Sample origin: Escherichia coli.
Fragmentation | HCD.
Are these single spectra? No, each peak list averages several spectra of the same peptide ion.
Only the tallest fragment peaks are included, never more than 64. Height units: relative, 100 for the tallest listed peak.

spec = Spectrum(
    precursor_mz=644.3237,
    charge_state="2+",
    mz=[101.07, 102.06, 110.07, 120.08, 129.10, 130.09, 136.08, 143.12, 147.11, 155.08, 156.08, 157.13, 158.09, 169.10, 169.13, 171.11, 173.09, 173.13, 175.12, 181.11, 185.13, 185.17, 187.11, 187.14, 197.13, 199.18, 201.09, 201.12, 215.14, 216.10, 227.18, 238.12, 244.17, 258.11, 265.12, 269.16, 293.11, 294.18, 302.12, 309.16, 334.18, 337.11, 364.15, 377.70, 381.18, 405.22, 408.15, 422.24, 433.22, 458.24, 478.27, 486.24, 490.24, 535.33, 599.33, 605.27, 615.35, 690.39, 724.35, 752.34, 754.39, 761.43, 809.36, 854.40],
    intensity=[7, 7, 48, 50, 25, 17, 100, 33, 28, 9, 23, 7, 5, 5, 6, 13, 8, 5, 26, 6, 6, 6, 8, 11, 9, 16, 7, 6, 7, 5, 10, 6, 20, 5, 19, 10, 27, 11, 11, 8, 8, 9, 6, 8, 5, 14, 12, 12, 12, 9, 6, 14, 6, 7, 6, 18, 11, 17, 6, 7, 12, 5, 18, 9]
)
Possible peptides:
* GIYEAPGM(+15.99)ALLH | 90%
Calculated monoisotopic mass: 1286.6329 Da
Explained intensity: 37%
From protein: Argininosuccinate synthase (argG, P0A6E4)
Protein positions: 290-301
Order not fixed by the main ion series: G1-I2, E4-A5, P6-L10
What each peak is: {"136.08": "Y immonium", "110.07": "H immonium", "143.12": "a2", "156.08": "y1", "690.39": "y7-CH4SO", "486.24": "PGM(+15.99)AL internal", "171.11": "b2", "754.39": "y7", "302.12": "PGM(+15.99) internal", "269.16": "y2", "377.70": "y7++", "334.18": "b3", "102.06": "E immonium", "599.33": "PGM(+15.99)ALL internal", "364.15": "YEA internal", "761.43": "y8-CH4SO"}